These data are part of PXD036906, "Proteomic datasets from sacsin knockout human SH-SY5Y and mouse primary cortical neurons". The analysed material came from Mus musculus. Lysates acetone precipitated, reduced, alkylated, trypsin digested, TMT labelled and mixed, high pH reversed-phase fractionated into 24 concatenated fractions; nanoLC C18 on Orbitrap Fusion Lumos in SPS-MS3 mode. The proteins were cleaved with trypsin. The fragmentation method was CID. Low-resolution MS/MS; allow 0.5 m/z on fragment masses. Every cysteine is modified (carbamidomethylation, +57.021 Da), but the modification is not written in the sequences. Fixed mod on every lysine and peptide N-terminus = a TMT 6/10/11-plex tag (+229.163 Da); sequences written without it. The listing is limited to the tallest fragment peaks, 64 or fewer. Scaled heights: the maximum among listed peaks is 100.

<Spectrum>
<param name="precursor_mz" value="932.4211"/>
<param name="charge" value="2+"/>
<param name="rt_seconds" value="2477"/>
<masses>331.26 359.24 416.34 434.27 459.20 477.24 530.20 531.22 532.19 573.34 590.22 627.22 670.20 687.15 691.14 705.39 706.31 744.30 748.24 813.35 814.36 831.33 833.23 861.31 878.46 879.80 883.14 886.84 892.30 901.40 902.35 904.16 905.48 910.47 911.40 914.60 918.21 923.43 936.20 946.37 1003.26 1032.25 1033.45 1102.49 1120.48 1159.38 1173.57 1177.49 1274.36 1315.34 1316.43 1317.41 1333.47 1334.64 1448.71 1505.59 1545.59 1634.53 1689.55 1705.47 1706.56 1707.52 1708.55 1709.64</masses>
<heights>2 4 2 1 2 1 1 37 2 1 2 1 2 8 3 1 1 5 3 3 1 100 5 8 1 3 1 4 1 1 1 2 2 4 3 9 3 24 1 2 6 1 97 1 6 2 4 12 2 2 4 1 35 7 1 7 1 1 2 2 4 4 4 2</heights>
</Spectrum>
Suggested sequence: EGDCGLGDSGPP[Oxidation]GTSGR
Match confidence: probable, 90%
Runners-up: nothing close
Modifications: oxidation on P12 | Formula: C70[13C]4H119N22[15N]O31S | Intensity explained: 84% | Cleavages seen: 11 of 16 | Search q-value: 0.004 | Protein's organism: Mus musculus | Stretches of unproven order: G2-D3, G7-D8, G13-T14, S15-R17
Labelled peaks: y9 = 831.33, b8 = 1033.45, b3 = 531.22, y14 = 1333.47, precursor-18^2 = 923.43, b10 = 1177.49, b6 = 861.31, y7 = 687.15, y16 = 1505.59, y14 M+1 = 1334.64, b9 = 1120.48, y11 = 1003.26, y8 = 744.30, a6 = 833.23, b1 = 359.24, y14-17 = 1316.43, y13 = 1173.57, b4 = 691.14, b5 = 748.24, y9-18 = 813.35, y6 = 590.22, b10-18 = 1159.38, b3 M+1 = 532.19, a1 = 331.26, y7-17 = 670.20, b11 = 1274.36, b14 = 1545.59, y14-17 M+1 = 1317.41, y5 = 477.24